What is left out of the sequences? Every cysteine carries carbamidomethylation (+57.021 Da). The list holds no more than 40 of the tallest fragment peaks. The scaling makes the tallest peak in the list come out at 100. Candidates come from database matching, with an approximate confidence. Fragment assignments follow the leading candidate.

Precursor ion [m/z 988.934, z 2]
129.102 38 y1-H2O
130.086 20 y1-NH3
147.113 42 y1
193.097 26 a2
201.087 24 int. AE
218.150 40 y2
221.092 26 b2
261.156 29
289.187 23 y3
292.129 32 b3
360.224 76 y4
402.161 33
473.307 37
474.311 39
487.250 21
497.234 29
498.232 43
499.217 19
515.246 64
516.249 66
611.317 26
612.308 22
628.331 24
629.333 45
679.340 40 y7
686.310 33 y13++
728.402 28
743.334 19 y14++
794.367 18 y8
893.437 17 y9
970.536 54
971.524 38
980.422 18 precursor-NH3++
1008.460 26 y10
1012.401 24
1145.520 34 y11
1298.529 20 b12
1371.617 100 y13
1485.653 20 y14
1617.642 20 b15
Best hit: GYAEANPEHDVN(+0.98)GFDAAAK - almost certain
Monoisotopic mass: 1975.8548 Da; Bond coverage: 13 of 18; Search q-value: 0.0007; Stretches of unproven order: G1-Y2, E4-A5, P7-E8, G13-D15

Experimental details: Conditions of this sample: organism: Metallosphaera javensis; material: whole cells; treatment: none (host monoculture). Proteins were cut into peptides with trypsin. Data were collected with HCD fragmentation on Orbitrap Exploris 480.